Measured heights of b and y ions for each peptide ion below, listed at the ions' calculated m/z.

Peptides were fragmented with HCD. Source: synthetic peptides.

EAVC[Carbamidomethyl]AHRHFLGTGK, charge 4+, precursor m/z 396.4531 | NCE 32
147.11 400 y1+;
201.09 30 b2+;
204.13 659 y2+;
305.18 260 y3+;
311.68 30 y6++;
351.53 170 y9+++;
362.20 959 y4+;
375.21 220 y10+++;
380.21 120 y7++;
428.55 999 y11+++;
461.58 320 y12+++;
475.29 470 y5+;
485.25 50 y13+++;
526.79 579 y9++;
562.31 709 y10++;
622.36 230 y6+;
642.32 909 y11++;
691.86 30 y12++;
759.41 150 y7+;
915.52 50 y8+

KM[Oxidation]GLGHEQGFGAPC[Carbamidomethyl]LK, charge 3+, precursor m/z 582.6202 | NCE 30
147.11 310 y1+;
167.08 30 b3++;
260.20 210 y2+;
276.14 70 b2+;
320.67 360 b6++;
385.19 400 b7++;
396.71 20 y7++;
420.23 80 y3+;
449.22 519 b8++;
477.73 300 b9++;
489.25 30 y9++;
503.26 90 b5+;
517.28 919 y4+;
551.26 150 b10++;
553.77 30 y10++;
579.77 150 b11++;
588.32 140 y5+;
615.29 569 b12++;
622.30 190 y11++;
640.32 260 b6+;
645.34 719 y6+;
650.81 120 y12++;
663.82 50 b13++;
735.86 579 y14++;
743.83 140 b14++;
769.37 240 b7+;
792.41 340 y7+;
800.37 90 b15++;
809.38 589 y15++;
849.43 999 y8+;
954.45 100 b9+;
977.49 210 y9+;
1106.53 160 y10+;
1229.57 80 b12+

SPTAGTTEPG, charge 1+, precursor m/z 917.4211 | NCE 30
173.09 660 y2+;
185.09 161 b2+;
286.14 177 b3+;
357.18 628 b4+;
414.20 693 b5+;
515.25 532 b6+;
616.29 242 b7+;
745.34 999 b8+

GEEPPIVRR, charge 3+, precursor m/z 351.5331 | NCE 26
175.12 40 y1+;
187.07 170 b2+;
272.19 20 y4++;
320.72 220 y5++;
369.24 999 y6++;
433.76 360 y7++;
543.37 10 y4+;
640.43 60 y5+

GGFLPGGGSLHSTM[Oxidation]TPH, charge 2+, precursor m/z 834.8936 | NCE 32
156.08 170 y1+;
253.13 440 y2+;
262.12 999 b3+;
354.18 40 y3+;
375.20 70 b4+;
472.26 20 b5+;
501.21 30 y4+;
529.28 10 b6+;
570.76 40 y11++;
586.30 10 b7+;
599.27 50 y12++;
602.26 50 y5+;
647.80 839 y13++;
689.29 120 y6+;
704.34 70 y14++;
730.35 10 b9+;
826.35 130 y7+;
939.44 30 y8+;
980.49 40 b11+;
1026.47 30 y9+;
1083.49 20 y10+;
1140.51 30 y11+;
1168.57 10 b13+;
1197.53 60 y12+;
1294.58 440 y13+;
1416.66 20 b15+